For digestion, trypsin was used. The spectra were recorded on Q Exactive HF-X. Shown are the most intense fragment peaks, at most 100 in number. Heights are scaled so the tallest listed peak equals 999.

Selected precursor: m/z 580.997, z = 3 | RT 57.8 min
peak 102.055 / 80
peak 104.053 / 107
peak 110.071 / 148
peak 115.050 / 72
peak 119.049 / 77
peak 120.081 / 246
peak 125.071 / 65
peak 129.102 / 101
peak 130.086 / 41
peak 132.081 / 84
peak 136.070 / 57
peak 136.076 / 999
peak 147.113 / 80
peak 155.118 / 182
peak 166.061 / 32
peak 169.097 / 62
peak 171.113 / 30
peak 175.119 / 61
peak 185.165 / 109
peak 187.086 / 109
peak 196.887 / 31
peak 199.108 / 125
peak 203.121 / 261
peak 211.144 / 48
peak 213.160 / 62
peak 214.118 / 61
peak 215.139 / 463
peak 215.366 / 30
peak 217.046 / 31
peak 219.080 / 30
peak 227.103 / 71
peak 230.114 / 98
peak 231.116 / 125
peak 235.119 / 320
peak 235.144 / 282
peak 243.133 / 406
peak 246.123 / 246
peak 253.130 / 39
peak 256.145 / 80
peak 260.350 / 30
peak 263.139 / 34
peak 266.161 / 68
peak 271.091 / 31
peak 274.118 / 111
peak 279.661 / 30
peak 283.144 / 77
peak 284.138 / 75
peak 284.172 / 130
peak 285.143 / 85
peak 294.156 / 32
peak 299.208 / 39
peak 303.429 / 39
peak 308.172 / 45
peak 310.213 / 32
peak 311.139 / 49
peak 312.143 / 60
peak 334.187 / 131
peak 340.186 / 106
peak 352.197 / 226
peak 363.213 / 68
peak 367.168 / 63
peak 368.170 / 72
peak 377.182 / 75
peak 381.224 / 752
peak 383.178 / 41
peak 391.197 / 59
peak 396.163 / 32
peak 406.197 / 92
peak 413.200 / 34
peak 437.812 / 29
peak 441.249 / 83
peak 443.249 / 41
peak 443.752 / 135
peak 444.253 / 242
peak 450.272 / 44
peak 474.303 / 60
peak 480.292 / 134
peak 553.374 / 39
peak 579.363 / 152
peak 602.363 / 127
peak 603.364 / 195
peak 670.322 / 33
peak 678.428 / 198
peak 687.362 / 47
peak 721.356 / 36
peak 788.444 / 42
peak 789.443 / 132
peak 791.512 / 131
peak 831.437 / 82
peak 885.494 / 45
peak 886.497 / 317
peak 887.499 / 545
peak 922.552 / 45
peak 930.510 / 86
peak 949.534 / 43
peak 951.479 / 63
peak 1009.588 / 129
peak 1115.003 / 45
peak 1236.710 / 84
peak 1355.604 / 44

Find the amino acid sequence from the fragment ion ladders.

The 3+ precursor ion, m/z 580.997, has neutral mass 1739.969 Da.

y ladder as read from the C-terminus, with water plus a proton (19.018) as the base:
y1 147.113: +128.095 = K
y2 284.172: +137.059 = H
y3 381.224: +97.052 = P
y4 480.292: +99.068 = V
y5 579.363: +99.071 = V
y6 678.428: +99.065 = V
y7 791.512: +113.084 = L/I
y8 922.552: +131.040 = M
y9 1009.588: +87.036 = S
y? 1236.710: +227.122 = a gap that may be A + R, or L/I + N, or Q + V (this step gives no order)
From the last y ion to the whole peptide (MH+): 504.27 = an unassigned stretch

b series from the N-terminal end, starting value H+ (1.007):
b2 243.133: +242.126 = a gap that may be E + L/I, or K + N (this step gives no order)
b3 406.197: +163.064 = Y

b 406.197 plus y 1236.710 differs from the neutral mass plus two protons by 99.08 = V

From these steps alone: [gap 242.126]YV[gap 227.122]SMLVVVPHK. Leu and Ile weigh the same, so both are written L.

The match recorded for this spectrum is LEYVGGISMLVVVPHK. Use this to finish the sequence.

242.126 Da is LE, whose residues add up to 242.127.
227.122 Da is GGI, whose residues add up to 227.127.
Total: 1739.964 Da calculated, 1739.969 Da from the precursor.

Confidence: near certain
Interpreted peaks: Y immonium = 136.076 | y3 = 381.224 | a2 = 215.139 | b2 = 243.133 | y6 = 678.428 | y5 = 579.363 | H immonium = 110.071 | y4 = 480.292 | y7 = 791.512 | int. VPH = 334.187 | y2 = 284.172 | y9 = 1009.588 | M immonium = 104.053 | y1-H2O = 129.102 | b3 = 406.197 | y12 = 1236.710 | E immonium = 102.055 | y1 = 147.113 | int. YVGG = 377.182 | y2-H2O = 266.161 | y3-H2O = 363.213 | int. VGG = 214.118 | y8 = 922.552 | y1-NH3 = 130.086